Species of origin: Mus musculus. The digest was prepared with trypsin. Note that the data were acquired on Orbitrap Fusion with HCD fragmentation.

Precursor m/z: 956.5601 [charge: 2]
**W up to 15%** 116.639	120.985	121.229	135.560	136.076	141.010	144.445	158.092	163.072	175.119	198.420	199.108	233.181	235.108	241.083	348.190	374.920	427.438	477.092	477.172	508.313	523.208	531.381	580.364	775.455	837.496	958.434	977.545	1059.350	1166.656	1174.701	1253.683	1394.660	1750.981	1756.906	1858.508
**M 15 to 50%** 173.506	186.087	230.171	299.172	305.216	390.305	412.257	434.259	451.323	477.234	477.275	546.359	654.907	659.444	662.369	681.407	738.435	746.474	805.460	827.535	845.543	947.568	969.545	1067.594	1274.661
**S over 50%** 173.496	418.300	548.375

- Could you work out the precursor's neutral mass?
  Applying (m/z − 1.00728) × 2 yields 1911.106 Da.

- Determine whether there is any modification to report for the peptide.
  Yes, the peptide is modified: a TMTpro tag on the N-terminus and a TMTpro tag on K12.

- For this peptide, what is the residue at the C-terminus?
  K, that is, lysine.

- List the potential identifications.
  (+304.21)-LQLSVTEVGTEK(+304.21)
Probability: 90%

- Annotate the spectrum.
  418.300 is b1+, 451.323 is y1+, 305.216 is intact tag, 390.305 is a1+, 546.359 is b2+, 659.444 is b3+, 746.474 is b4+, 738.435 is y4+, 947.568 is prec-H2O++, 1067.594 is y7+, 827.535 is b5-H2O+, 845.543 is b5+, 681.407 is y3+, 1253.683 is y9+, 1166.656 is y8+, 1174.701 is b8+, 580.364 is y2+, 837.496 is y5+